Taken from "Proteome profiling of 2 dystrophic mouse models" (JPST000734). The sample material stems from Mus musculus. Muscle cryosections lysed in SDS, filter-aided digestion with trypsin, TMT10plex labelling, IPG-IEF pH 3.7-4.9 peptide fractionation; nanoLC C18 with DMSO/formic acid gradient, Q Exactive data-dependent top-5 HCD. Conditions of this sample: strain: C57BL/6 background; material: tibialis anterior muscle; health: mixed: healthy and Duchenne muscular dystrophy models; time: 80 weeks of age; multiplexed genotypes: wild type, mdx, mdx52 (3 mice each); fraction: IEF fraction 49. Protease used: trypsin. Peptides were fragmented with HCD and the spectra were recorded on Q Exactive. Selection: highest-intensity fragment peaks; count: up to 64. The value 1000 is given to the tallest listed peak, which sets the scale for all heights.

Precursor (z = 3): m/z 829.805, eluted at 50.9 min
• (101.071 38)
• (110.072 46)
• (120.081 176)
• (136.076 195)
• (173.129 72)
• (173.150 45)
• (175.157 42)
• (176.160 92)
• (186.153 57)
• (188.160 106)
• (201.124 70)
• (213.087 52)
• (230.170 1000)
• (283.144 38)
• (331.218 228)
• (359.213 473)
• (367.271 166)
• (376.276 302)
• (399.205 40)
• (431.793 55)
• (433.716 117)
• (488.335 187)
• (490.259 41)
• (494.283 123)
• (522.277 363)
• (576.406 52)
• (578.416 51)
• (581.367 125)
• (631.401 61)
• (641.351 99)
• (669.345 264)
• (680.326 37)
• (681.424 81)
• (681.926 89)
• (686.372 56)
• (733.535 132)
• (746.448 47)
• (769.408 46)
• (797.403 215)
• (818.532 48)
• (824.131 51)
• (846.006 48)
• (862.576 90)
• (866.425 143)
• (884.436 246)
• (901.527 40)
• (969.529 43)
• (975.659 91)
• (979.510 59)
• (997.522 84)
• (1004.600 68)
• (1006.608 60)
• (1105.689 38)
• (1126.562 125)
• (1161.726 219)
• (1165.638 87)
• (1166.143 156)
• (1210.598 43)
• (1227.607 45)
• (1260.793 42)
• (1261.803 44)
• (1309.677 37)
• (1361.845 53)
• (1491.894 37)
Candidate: [TMT6plex]-EYFQSLETVGELEK[TMT6plex]K[TMT6plex] (confidence 99%)
Molecular formula: C105[13C]12H186N21[15N]3O34
Bonds covered: 13 of 14
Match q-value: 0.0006
Protein: Isoform 3 of Titin (Ttn, A2ASS6-3)
Position in protein: 4263-4277
Observed mass: 2486.393 Da
Order taken from the database: G10-E11
Assignments:
m/z 101.071: immonium Q
m/z 120.081: immonium F
m/z 136.076: immonium Y
m/z 173.129: internal-SL-CO
m/z 201.124: internal-SL
m/z 230.170: cleaved tag
m/z 331.218: a1
m/z 359.213: b1
m/z 367.271: y2²⁺
m/z 376.276: y1
m/z 431.793: y3²⁺
m/z 488.335: y4²⁺
m/z 494.283: a2
m/z 522.277: b2
m/z 581.367: y6²⁺
m/z 641.351: a3
m/z 669.345: b3
m/z 681.424: y8²⁺
m/z 681.926: y8²⁺ M+1
m/z 733.535: y2
m/z 769.408: a4
m/z 797.403: b4
m/z 824.131: prec-NH3³⁺
m/z 846.006: y11²⁺
m/z 862.576: y3
m/z 866.425: b5-H2O
m/z 884.436: b5
m/z 901.527: y12-NH3²⁺
m/z 969.529: a6
m/z 975.659: y4
m/z 979.510: b6-H2O
m/z 997.522: b6
m/z 1126.562: b7
m/z 1161.726: y6
m/z 1227.607: b8
m/z 1260.793: y7
m/z 1261.803: y7 M+1
m/z 1361.845: y8